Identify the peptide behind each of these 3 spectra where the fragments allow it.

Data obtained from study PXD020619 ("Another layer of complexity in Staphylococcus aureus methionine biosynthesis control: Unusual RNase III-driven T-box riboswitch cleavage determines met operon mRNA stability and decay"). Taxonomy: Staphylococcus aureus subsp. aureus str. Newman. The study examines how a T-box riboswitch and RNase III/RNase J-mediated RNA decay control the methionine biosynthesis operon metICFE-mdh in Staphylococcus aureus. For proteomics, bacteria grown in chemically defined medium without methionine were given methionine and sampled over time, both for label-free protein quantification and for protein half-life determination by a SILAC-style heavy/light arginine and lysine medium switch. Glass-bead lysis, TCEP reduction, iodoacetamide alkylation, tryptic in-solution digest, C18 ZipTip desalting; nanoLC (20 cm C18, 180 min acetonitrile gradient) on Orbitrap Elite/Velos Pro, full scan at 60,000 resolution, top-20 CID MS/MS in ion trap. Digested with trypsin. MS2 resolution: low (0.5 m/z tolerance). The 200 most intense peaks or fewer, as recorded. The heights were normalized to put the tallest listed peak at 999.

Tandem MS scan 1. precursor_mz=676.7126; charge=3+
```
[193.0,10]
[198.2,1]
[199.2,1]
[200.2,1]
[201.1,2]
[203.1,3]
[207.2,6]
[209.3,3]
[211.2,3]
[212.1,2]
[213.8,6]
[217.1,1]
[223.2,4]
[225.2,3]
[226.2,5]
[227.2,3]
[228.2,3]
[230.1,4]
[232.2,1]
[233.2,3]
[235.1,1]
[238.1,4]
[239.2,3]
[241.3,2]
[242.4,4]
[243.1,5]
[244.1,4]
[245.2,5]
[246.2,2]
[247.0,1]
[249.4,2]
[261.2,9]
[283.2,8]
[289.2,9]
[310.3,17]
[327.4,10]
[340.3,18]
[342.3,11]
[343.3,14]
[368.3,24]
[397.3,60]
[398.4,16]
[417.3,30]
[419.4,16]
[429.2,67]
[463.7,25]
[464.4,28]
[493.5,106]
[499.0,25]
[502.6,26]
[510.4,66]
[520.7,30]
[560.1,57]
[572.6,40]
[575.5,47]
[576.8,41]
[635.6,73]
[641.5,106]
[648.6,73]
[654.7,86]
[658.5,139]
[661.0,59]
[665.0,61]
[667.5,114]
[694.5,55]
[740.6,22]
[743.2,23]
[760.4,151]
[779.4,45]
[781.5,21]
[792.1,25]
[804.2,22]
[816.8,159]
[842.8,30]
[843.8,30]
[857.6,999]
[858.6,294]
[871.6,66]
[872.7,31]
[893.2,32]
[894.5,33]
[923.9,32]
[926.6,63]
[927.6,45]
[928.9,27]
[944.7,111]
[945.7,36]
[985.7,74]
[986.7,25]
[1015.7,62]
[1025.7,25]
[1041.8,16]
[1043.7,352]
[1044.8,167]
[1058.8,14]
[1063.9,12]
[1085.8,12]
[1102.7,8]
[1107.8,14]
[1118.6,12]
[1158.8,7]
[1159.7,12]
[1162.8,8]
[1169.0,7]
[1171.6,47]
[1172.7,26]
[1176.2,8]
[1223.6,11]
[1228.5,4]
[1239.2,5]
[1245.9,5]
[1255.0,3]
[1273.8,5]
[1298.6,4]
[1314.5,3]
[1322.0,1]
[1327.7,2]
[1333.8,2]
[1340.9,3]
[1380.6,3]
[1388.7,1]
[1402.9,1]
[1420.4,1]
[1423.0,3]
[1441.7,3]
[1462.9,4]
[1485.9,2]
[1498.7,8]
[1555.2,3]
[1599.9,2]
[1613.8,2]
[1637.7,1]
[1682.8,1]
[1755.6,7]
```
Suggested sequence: [Delta:H(2)C(2)]-RVDIPSYSVKPGQTISVR
Estimated probability: 85%
Competing matches: anything else (15%)
Fragment matches: 397.3 -> b3 | 398.4 -> b3 M+1 | 493.5 -> y9^2+ or b4-17 | 510.4 -> b4 | 575.5 -> y5 | 654.7 -> b12-18^2+ | 667.5 -> y12^2+ | 694.5 -> b6 | 816.8 -> y15^2+ | 857.6 -> y8 or b7 | 926.6 -> b8-18 | 944.7 -> b8 | 945.7 -> b8 M+1 | 985.7 -> y9 | 986.7 -> y9 M+1 | 1025.7 -> b9-18 | 1043.7 -> b9 | 1044.8 -> b9 M+1

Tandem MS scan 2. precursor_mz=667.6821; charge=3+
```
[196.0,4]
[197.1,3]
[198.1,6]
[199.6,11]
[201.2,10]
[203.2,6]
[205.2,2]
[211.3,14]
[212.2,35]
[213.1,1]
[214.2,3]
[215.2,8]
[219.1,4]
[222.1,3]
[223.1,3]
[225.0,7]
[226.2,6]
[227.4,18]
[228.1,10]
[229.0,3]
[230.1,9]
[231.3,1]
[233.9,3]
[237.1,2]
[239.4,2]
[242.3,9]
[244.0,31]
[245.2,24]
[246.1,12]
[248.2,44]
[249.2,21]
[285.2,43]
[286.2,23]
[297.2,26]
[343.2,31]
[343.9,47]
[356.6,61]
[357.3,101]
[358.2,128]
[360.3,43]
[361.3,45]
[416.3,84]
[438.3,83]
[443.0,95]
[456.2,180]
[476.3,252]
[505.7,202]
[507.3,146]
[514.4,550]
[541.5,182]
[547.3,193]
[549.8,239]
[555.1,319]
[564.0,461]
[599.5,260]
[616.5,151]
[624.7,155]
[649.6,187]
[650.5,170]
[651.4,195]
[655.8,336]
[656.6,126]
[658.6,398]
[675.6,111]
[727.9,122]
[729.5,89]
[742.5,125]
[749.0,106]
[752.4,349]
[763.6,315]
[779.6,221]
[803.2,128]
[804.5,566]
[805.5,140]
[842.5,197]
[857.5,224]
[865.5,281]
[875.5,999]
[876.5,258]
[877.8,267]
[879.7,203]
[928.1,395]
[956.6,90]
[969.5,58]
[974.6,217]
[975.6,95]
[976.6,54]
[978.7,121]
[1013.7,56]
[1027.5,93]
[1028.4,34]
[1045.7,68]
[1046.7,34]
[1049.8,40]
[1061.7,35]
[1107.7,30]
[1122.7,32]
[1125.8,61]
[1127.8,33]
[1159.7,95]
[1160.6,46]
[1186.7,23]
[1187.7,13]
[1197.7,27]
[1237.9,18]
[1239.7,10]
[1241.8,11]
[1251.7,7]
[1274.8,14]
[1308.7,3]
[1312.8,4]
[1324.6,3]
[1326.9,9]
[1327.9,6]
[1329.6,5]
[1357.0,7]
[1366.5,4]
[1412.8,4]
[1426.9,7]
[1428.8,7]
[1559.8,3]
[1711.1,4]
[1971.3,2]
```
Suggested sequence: [Delta:H(2)C(2)]-MNKTDLINAVAEQADLTK
Estimated probability: 80%
Competing matches: anything else (20%)
Fragment matches: 244.0 -> a2 | 248.2 -> y2 | 361.3 -> y3 | 438.3 -> y8^2+ | 476.3 -> y4 | 514.4 -> b9^2+ | 547.3 -> y5 | 555.1 -> b10-18^2+ | 564.0 -> b10^2+ | 599.5 -> b11^2+ | 675.6 -> y6 | 727.9 -> b13^2+ | 729.5 -> b6 | 763.6 -> b14^2+ | 804.5 -> y7 | 805.5 -> y7 M+1 | 842.5 -> b7 | 857.5 -> y8-18 | 865.5 -> y16^2+ | 875.5 -> y8 | 876.5 -> y8 M+1 | 877.8 -> b16^2+ | 928.1 -> b17^2+ | 956.6 -> b8 | 974.6 -> y9 | 975.6 -> y9 M+1 | 1027.5 -> b9 | 1028.4 -> b9 M+1 | 1045.7 -> y10 | 1046.7 -> y10 M+1 | 1159.7 -> y11 | 1160.6 -> y11 M+1 | 1197.7 -> b11

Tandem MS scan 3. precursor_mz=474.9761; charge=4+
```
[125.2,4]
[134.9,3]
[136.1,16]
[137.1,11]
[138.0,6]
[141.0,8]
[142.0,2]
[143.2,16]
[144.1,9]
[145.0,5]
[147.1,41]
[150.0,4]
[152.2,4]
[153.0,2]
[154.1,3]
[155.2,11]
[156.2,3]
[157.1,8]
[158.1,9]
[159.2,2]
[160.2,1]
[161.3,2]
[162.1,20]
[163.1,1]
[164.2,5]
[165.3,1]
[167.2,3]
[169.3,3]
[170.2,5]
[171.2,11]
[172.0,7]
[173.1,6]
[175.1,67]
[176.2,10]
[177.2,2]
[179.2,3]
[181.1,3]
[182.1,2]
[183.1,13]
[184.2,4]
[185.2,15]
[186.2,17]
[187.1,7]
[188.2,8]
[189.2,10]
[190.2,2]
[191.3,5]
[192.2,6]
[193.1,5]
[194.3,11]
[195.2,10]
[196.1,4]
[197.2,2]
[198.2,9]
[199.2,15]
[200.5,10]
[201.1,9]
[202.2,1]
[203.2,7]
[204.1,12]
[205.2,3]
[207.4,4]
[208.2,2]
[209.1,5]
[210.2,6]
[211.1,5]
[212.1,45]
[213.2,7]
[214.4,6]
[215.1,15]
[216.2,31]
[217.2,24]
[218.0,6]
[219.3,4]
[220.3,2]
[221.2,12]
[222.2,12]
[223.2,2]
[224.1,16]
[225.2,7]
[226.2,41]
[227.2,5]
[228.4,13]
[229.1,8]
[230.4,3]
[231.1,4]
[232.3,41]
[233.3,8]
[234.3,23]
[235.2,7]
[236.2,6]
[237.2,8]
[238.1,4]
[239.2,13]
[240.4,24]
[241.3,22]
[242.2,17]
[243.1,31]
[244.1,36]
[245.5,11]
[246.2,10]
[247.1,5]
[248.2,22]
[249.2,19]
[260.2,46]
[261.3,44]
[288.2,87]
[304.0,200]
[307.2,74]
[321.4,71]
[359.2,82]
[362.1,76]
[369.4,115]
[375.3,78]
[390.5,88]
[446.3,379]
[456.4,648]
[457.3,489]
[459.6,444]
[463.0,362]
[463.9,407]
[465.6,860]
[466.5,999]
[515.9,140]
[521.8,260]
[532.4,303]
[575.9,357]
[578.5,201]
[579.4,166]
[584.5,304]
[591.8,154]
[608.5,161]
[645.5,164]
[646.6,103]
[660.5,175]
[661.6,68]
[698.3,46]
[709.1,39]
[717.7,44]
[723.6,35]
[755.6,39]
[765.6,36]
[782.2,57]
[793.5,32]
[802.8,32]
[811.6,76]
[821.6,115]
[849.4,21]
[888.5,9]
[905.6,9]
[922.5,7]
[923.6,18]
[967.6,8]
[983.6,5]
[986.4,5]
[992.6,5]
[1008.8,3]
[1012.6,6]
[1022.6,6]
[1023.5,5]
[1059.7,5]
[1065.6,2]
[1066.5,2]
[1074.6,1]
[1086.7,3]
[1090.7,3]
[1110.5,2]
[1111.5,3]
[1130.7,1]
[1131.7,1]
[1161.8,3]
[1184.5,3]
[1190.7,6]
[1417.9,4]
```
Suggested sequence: [Carbamidomethyl]-NYKDHANELNHEVEK
Estimated probability: 70%
Competing matches: NYK[Carbamidomethyl]DHANELNHEVEK (10%); anything else (20%)
The fragments leave the site open.
Fragment matches, taking the likeliest candidate: 147.1 -> y1 | 232.3 -> b3^2+ | 307.2 -> a2 | 321.4 -> y5^2+ | 375.3 -> y3 | 463.0 -> b3 | 465.6 -> b11^3+ | 521.8 -> y13^3+ | 575.9 -> y14^3+ | 584.5 -> b14^3+ | 591.8 -> y10^2+ | 660.5 -> y11^2+ | 698.3 -> b5-17 | 717.7 -> y12^2+ | 755.6 -> y6 | 782.2 -> y13^2+ | 811.6 -> b13^2+